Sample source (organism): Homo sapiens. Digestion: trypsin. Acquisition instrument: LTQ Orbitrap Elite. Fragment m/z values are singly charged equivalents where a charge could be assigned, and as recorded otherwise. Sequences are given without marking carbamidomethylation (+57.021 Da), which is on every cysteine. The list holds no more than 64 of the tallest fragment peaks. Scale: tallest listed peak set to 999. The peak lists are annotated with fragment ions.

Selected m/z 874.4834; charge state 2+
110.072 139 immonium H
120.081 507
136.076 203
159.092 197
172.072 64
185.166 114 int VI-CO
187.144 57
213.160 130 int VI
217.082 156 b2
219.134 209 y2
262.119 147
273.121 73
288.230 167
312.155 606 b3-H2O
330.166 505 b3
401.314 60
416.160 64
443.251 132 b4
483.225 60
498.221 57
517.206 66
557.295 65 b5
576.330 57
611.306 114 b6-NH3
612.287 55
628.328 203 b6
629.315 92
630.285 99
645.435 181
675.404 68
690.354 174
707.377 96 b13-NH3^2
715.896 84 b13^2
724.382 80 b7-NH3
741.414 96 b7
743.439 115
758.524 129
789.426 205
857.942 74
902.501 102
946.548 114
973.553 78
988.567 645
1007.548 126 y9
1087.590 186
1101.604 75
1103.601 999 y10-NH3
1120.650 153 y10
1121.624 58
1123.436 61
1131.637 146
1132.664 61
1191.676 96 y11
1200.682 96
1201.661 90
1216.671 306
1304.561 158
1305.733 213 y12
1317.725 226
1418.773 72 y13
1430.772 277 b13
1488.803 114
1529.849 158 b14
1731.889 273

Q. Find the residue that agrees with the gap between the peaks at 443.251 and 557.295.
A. The spacing comes out at 114.044. That corresponds to asparagine (N), residue mass 114.043.

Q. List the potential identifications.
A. DTILNAIEQHPVVVIS
Certainty: 0.99
Other possibilities: none in contention

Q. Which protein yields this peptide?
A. ATP-dependent RNA helicase DHX30 (DHX30, Q7L2E3), residues 441 to 456.

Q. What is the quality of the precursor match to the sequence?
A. Since the calculated m/z is 874.4831, the error works out to +0.4 ppm.